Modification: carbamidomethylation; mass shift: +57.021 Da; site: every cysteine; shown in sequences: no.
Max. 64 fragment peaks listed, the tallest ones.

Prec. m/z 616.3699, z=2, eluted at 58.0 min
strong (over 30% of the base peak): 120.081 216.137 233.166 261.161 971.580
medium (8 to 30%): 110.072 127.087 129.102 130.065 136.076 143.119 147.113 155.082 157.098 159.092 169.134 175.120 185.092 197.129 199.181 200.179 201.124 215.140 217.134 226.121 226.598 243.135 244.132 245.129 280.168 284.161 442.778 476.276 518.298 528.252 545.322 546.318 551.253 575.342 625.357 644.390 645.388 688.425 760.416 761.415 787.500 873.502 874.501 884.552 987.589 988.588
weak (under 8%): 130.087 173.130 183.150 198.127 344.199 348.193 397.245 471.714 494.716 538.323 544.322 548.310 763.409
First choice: FISPVIVELSK
Certainty: very strong
PTMs: none | Calculated mass: 1230.7224 Da | Share of listed intensity explained: 57% | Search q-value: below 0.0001 | Neutral mass: 1230.725 Da | Residues the ladder does not order: F1-I2, E8-S10
Annotated peaks:
mz,ion
147.11,y1
476.28,y4
575.34,y5
688.43,y6
787.50,y7
884.55,y8
442.78,y8++
971.58,y9
261.16,b2
348.19,b3
544.32,b5
129.10,y1-H2O
130.09,y1-NH3
216.14,y2-H2O
233.17,a2
157.10,internal-SP-CO
169.13,internal-PV-CO
173.13,internal-IS-CO
185.09,internal-SP
197.13,internal-PV
201.12,internal-IS
215.14,internal-EL-CO
243.14,internal-EL
284.16,internal-SPV
397.25,internal-ISPV
538.32,internal-PVIVE
120.08,imm(F)

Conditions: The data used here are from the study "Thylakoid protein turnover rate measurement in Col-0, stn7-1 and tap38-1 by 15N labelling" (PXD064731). The sample analysed here came from Arabidopsis thaliana. Thylakoid proteins reduced (TCEP), alkylated (iodoacetamide), trypsin in-solution digest, C18 desalting; nano-LC (Ultimate 3000, PepMap C18) on Orbitrap Exploris 240 with a long acetonitrile gradient; 15N metabolic labelling for turnover. Sample details: strain: Col-0; genotype: wild type; treatment: 15N metabolic labelling. Enzyme: trypsin. Instrument = Orbitrap Exploris 240; fragmentation = HCD.